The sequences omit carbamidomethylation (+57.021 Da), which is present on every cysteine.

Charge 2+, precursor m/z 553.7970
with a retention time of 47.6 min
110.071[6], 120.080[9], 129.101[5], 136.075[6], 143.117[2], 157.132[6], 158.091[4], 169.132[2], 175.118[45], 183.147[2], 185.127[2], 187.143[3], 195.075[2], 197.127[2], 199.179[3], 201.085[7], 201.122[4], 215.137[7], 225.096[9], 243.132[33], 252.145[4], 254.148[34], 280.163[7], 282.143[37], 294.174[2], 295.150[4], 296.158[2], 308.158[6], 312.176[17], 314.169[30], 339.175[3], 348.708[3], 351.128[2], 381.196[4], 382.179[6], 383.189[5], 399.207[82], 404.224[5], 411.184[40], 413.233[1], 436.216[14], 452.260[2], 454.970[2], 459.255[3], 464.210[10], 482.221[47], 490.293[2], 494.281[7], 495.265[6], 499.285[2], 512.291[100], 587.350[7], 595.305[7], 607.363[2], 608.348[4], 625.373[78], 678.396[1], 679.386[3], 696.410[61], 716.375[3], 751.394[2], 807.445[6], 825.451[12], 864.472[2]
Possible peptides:
  [Gln->pyro-Glu]-QGLEALLSHR - 99%
Mass error: -7.7 ppm | Share of listed intensity explained: 88% | Protein: Alpha-1,4-N-acetylglucosaminyltransferase (A4GNT, Q9UNA3) | Protein's organism: Homo sapiens | Observed mass: 1105.579 Da | Order not shown by the fragments: Q1-L3
Explained peaks: 512.291 = y4+; 399.207 = y3+; 625.373 = y5+; 696.410 = y6+; 482.221 = b5+; 175.118 = y1+; 411.184 = b4+; 282.143 = b3+; 254.148 = a3+; 243.132 = internal LE; 314.169 = internal LEA; 312.176 = y2+; 825.451 = y7+; 464.210 = b5-H2O+; 225.096 = internal SH; 595.305 = b6+; 494.281 = y4-H2O+; 215.137 = internal LE-CO; 201.085 = internal EA; 157.132 = internal AL-CO; 495.265 = y4-NH3+; 110.071 = Imm-H; 807.445 = y7-H2O+; 382.179 = y3-NH3+; 404.224 = y7-H2O++; 383.189 = a4+; 201.122 = internal LS; 295.150 = y2-NH3+; 381.196 = y3-H2O+; 158.091 = y1-NH3+; 608.348 = y5-NH3+; 679.386 = y6-NH3+; 348.708 = y6++; 185.127 = internal AL; 607.363 = y5-H2O+; 296.158 = internal LEA-H2O; 678.396 = y6-H2O+; 413.233 = y7++

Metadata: The sample material stems from Homo sapiens. Peptide fragmentation: HCD.